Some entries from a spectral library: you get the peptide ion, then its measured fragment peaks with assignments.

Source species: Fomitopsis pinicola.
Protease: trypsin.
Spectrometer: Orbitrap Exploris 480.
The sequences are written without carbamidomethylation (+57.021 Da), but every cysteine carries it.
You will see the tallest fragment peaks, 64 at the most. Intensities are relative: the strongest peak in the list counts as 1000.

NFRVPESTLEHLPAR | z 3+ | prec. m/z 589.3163
<120.08, 219>(imm. F) <129.10, 264> <155.08, 79> <175.12, 286>(y1) <185.09, 69> <203.10, 99> <226.55, 1000> <251.15, 69>
<297.18, 173>(y5++) <343.21, 375>(y3) <456.29, 260>(y4) <463.82, 86> <517.29, 101>(b4) <531.98, 99> <593.35, 334>(y5) <667.31, 180>
<722.39, 204>(y6) <811.90, 95> <913.45, 122>(b8-H2O) <931.47, 212>(b8) <1173.59, 333>(b10) <1407.70, 84>
ID confidence: 99%

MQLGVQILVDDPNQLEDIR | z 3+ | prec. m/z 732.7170
<120.08, 78> <121.33, 42> <155.08, 70> <169.85, 48> <175.12, 76>(y1) <185.17, 49> <212.10, 74> <215.14, 53>
<223.86, 48> <226.53, 181> <226.56, 1000> <254.15, 62> <260.11, 79>(b2) <288.20, 187>(y2) <322.80, 42> <353.33, 42>
<359.70, 47> <492.76, 82>(y8++) <529.28, 57>(b5) <532.27, 58>(y4) <645.36, 54>(y5) <657.34, 73>(b6) <770.43, 88>(b7) <875.47, 52>
<984.51, 188>(y8) <1169.48, 54> <1210.65, 76> <1214.56, 81>(y10) <1215.58, 59> <1313.69, 64> <1461.82, 51>
ID confidence: 99%

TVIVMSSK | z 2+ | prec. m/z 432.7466
<120.08, 71> <128.11, 50> <129.07, 38> <129.10, 231>(y1-H2O) <136.04, 91> <136.08, 118> <143.08, 64> <146.81, 33>
<147.11, 70>(y1) <149.05, 64> <154.05, 262> <155.12, 37> <158.09, 49> <158.96, 45> <168.06, 47> <171.08, 53>
<173.13, 1000>(a2) <175.12, 251> <185.17, 72> <189.09, 71> <200.04, 65> <201.12, 234>(b2) <208.95, 65> <210.95, 214>
<212.95, 42> <213.16, 95> <226.54, 264> <226.57, 103> <233.09, 49> <234.14, 67>(y2) <235.07, 64> <250.12, 99>
<271.18, 49> <278.11, 46> <288.20, 232> <314.94, 47> <321.18, 130>(y3) <322.91, 44> <342.18, 61> <344.02, 93>
<345.98, 100> <346.97, 55> <348.71, 59> <357.88, 83> <359.20, 76> <360.03, 67> <361.03, 172> <362.03, 349>
<363.03, 111> <392.22, 61> <401.23, 57> <415.04, 67> <415.23, 49> <417.25, 146> <452.22, 156>(y4) <497.24, 47>
<530.33, 161> <551.29, 106>(y5) <586.33, 113> <613.37, 51> <631.38, 397> <644.32, 42> <664.37, 276>(y6) <759.38, 60>
ID confidence: 99%